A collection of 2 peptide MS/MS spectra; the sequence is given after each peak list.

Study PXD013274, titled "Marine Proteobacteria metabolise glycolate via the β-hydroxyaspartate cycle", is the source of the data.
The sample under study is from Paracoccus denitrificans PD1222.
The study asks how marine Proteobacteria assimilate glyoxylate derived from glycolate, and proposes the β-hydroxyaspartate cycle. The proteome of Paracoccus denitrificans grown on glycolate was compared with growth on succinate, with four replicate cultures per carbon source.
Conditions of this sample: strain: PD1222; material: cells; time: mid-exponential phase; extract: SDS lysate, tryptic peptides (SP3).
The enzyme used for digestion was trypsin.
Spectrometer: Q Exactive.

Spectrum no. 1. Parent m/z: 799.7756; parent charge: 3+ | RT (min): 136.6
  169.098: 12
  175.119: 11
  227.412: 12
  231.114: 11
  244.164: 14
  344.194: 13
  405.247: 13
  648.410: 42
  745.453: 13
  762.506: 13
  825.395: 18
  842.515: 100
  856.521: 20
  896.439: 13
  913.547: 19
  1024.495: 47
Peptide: PADEVAELAQLFTVAPPPPPLPK - probable
Identified fragments: b2 (169.098) | y2 (244.164) | PPPL internal (405.247) | y6 (648.410) | y7 (745.453) | b8 (825.395) | y8 (842.515) | b9 (896.439) | y9 (913.547) | b10 (1024.495)

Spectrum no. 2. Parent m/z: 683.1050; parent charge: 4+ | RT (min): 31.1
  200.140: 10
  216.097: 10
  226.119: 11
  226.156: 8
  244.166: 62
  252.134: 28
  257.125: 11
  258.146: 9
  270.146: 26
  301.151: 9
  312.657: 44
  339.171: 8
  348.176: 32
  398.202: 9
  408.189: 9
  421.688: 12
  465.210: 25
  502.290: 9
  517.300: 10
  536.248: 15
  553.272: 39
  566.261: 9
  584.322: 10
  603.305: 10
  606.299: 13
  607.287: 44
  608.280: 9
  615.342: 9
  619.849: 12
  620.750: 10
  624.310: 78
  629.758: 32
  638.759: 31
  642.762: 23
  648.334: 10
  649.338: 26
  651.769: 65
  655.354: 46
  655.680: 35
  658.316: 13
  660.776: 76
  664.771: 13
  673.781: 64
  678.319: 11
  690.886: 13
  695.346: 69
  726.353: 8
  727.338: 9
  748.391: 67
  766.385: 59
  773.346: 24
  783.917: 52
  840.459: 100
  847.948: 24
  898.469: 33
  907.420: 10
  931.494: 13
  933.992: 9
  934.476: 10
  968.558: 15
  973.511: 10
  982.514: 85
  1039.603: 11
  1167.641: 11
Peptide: QQGPAAAAAPATQADAAAQAKPQAATGAPK - confident
Identified fragments: AK internal (200.140) | PQ internal (226.119) | y2-H2O (226.156) | y2 (244.166) | PAT-H2O internal (252.134) | b2 (257.125) | PAT internal (270.146) | ATQ internal (301.151) | PATQ internal (398.202) | b5-NH3 (465.210) | b6-NH3 (536.248) | b6 (553.272) | y12++ (584.322) | b7-H2O (606.299) | b7-NH3 (607.287) | y7 (615.342) | y13++ (619.849) | b7 (624.310) | b8-NH3 (678.319) | y15++ (690.886) | b8 (695.346) | y16++ (748.391) | b9 (766.385) | y17++ (783.917) | y9 (840.459) | y18++ (847.948) | y19++ (898.469) | y20++ (933.992) | b11 (934.476) | y10 (968.558) | y21-H2O++ (973.511) | y21++ (982.514) | y11 (1039.603) | y12 (1167.641)